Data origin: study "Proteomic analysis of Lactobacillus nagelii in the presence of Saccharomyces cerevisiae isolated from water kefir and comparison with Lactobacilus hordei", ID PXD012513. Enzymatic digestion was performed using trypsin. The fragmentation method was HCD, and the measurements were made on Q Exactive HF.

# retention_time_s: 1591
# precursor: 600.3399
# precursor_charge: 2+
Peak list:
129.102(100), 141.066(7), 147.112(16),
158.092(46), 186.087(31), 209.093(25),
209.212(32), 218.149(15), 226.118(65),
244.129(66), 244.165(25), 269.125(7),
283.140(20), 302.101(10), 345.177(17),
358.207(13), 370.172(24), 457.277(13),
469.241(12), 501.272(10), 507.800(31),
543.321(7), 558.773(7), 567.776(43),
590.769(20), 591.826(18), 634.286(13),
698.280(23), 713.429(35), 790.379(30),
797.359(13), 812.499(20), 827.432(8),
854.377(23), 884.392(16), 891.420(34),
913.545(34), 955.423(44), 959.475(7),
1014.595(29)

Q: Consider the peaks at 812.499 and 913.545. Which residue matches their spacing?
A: Measured gap 101.046 versus residue mass 101.048: a match to threonine (T).

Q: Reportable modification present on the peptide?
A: No, none to report.

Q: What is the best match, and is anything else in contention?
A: NATTVLNKNPK
Assignment confidence: firm, 99%
Close rivals: none close

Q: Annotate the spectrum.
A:
ion	m/z
y1 +K	147.11
y2 +P	244.17
y3 +N	358.21
y6 +LNK	713.43
y7 +V	812.50
y8 +T	913.55
y8++	457.28
y9 +T	1014.60
y9++	507.80
y10++ +A	543.32
b2 +NA	186.09
y1-H2O	129.10
b3-H2O	269.13
b4-H2O	370.17
b5-H2O	469.24
a2	158.09
p-NH3++	591.83

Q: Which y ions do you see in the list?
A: y1, y2, y3, y6, y7, y8, y9 and y10.

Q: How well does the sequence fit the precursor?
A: Calc. m/z 600.3408, error -1.4 ppm.

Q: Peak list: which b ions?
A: b2.

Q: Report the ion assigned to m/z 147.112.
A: You are looking at y1 at m/z 147.112, which corresponds to the last residue (K), charge 1+.